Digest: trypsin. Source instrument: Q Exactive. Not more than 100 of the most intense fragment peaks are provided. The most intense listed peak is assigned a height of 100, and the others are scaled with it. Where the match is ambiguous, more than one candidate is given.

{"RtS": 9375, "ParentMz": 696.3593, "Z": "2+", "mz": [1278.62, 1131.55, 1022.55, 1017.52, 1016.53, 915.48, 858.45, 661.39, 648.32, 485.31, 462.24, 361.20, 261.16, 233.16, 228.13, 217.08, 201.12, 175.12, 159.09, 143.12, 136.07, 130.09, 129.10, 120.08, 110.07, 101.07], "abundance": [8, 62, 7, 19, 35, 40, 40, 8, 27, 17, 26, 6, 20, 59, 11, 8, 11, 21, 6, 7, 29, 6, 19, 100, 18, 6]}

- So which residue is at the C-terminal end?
  R, that is, arginine.

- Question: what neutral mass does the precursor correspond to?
  By the relation M = (m/z − 1.00728) × 2, M is 1390.704 Da.

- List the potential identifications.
  LFDTGPLWTWR (confidence 99%)

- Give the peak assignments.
  175.12 y1+; 361.20 y2+; 462.24 y3+; 648.32 y4+; 858.45 y6+; 915.48 y7+; 1016.53 y8+; 1131.55 y9+; 1278.62 y10+; 261.16 b2+; 233.16 a2+; 217.08 internal-DT; 120.08 imm F; 159.09 imm W